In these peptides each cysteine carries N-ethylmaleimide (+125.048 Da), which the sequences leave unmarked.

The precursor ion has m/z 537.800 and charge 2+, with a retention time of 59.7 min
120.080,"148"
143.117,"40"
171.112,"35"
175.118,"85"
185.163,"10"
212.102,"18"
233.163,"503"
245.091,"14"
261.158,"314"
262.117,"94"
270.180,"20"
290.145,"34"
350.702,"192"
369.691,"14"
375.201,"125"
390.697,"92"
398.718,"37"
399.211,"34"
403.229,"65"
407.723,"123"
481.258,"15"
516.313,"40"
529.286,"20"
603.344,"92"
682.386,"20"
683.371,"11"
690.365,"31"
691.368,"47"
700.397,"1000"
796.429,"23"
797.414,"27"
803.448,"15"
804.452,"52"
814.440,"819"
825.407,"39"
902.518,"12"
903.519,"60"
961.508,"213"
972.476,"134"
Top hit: IFNPSILDR (high)
Calculated mass: 1073.5869 Da | Share of listed intensity explained: 87% | Cleavages seen: 8 of 8 | Specificity: one end was not made by the enzyme
Peaks accounted for:
ion	m/z
y1	175.118
y2	290.145
y3	403.229
y4	516.313
y5	603.344
y6	700.397
y6++	350.702
y7	814.440
y7++	407.723
y8	961.508
y8++	481.258
b2	261.158
b3	375.201
y6-H2O	682.386
y6-NH3	683.371
y7-H2O	796.429
y7-NH3	797.414
y7-H2O++	398.718
y7-NH3++	399.211
a2	233.163
prec-NH3++	529.286
int NP	212.102
int FN	262.117
imm F	120.080

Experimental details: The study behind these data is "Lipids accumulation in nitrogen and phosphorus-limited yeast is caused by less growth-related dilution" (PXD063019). The study's record names Yarrowia lipolytica and Rhodotorula toruloides. Digestion protease: trypsin. Fragmentation technique: HCD.